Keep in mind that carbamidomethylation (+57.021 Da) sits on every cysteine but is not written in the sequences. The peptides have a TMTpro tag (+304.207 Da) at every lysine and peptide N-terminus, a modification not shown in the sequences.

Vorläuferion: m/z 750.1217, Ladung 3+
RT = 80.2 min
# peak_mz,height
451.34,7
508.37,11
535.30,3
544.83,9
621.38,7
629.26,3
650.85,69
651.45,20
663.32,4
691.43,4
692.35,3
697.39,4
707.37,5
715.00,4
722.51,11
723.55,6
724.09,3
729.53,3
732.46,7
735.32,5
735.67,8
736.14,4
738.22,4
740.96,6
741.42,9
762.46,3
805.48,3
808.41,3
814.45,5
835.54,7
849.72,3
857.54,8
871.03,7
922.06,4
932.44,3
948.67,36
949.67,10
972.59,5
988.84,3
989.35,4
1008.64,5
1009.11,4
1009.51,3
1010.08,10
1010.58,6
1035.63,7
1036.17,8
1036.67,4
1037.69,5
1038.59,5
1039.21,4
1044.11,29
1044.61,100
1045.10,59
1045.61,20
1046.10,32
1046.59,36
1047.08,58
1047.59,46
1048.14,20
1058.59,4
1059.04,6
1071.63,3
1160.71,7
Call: TEQVGIRPDILTLGK (confident)
Theoretical neutral mass: 2247.3448 Da
Backbone bonds with an ion: 12 of 14
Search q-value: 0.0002
Source protein: Acetylornithine aminotransferase (KY5_0302, A0A291Q0Q5)
Protein's organism: Streptomyces formicae
Residues whose order the peaks leave open: G5-I6, P8-D9
Peak annotations: 451.34 is y1 +K, 508.37 is y2 +G, 621.38 is y3 +L, 722.51 is y4 +T, 835.54 is y5 +L, 948.67 is y6 +I, 1160.71 is y8 +PD, 857.54 is y13++, 922.06 is y14++ +E, 535.30 is b2 +TE, 663.32 is b3 +Q, 762.46 is b4 +V, 932.44 is b6 +GI, 544.83 is b7++ +R, 650.85 is b9++ +PD, 723.55 is y4 isotope, 949.67 is y6 isotope

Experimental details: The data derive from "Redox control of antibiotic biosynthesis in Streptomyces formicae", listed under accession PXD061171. The specimen is from Streptomyces formicae. Recorded for this sample: material: whole-cell biomass; medium: SFM agar; time: 5 days growth. Cleaved with trypsin. Which instrument and fragmentation? Orbitrap Eclipse and CID. Fragments were measured at unit resolution, so match them within 0.5 m/z.